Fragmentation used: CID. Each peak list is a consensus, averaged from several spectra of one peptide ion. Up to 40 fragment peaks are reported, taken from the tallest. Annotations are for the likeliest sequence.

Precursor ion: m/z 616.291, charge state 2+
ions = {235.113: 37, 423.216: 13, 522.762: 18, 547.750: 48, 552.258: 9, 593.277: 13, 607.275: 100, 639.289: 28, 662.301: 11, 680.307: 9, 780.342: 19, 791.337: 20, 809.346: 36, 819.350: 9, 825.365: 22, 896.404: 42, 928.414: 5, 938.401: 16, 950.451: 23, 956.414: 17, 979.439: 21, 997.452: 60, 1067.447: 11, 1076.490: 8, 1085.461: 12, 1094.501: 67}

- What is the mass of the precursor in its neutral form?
  1230.567 Da, where the mass equals 2 times (m/z − 1.00728).

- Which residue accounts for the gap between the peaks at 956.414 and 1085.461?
  The gap comes to 129.047. The residue that fits is glutamate (E), residue mass 129.043.

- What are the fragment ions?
  423.22  y3 +FEK
552.26  y4 +E
639.29  y5 +S
825.37  y6 +W
896.40  y7 +A
997.45  y8 +T
1094.50  y9 +P
547.75  y9²⁺
235.11  b2 +HP
593.28  b5 +TAW
680.31  b6 +S
809.35  b7 +E
956.41  b8 +F
1085.46  b9 +E
979.44  y8-H2O
1076.49  y9-H2O
662.30  b6-H2O
791.34  b7-H2O
938.40  b8-H2O
1067.45  b9-H2O
928.41  a8
607.28  precursor-H2O²⁺

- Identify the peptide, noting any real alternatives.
  HPTAWSEFEK
P(correct): 0.99

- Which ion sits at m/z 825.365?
  m/z 825.365 is labelled y6, which refers to the last 6 residues (WSEFEK), charge 1+.

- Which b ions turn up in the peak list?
  b2, b5, b6, b7, b8 and b9.

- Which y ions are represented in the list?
  y3, y4, y5, y6, y7, y8 and y9.